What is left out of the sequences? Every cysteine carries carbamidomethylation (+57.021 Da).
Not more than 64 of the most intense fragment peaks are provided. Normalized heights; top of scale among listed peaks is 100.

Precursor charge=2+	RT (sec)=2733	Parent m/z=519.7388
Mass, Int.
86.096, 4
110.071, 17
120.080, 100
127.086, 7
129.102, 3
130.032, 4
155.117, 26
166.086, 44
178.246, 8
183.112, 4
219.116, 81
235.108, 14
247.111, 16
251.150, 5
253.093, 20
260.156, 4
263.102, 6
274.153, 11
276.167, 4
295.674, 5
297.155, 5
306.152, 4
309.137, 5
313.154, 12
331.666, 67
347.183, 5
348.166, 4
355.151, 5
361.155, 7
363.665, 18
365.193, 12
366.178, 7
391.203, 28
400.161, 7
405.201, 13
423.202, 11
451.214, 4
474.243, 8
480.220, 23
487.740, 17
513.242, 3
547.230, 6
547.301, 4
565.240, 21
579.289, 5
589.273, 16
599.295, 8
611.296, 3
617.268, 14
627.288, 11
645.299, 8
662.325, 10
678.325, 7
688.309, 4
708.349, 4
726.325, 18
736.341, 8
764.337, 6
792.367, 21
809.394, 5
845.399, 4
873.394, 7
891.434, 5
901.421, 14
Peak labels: 166.086 y1+; 313.154 y2+; 565.240 y4+; 678.325 y5+; 792.367 y6+; 891.434 y7+; 247.111 b2+; 361.155 b3+; 474.243 b4+; 611.296 b5+; 306.152 b5++; 726.325 b6+; 363.665 b6++; 873.394 b7+; 547.230 y4-H2O+; 183.112 b2-CH4SO+; 297.155 b3-CH4SO+; 547.301 b5-CH4SO+; 662.325 b6-CH4SO+; 355.151 b6-NH3++; 809.394 b7-CH4SO+; 219.116 a2+; 845.399 a7+; 487.740 p-CH4SO++; 235.108 internal-DF-CO; 251.150 internal-LH; 253.093 internal-HD; 263.102 internal-DF; 365.193 internal-NLH; 366.178 internal-LHD; 400.161 internal-HDF; 480.220 internal-NLHD; 513.242 internal-LHDF; 86.096 imm L/I; 110.071 imm H; 120.080 imm F
Potential peptides:
#1 M(+15.99)VNLHDFF | very high
Chemical formula: C48H67N11O13S; Theoretical neutral mass: 1037.4641 Da; Mass error: -1.0 ppm; Cleavages seen: 7 of 7; Observed mass: 1037.463 Da; Termini: one end was not made by the enzyme; Residues the ladder does not order: none

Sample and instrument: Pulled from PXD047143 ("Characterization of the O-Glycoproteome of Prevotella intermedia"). The sample was prepared from Prevotella intermedia ATCC 25611 = DSM 20706. The sample: strain: ATCC 25611. Proteolytic enzyme: trypsin. Instrument | Orbitrap Fusion Lumos.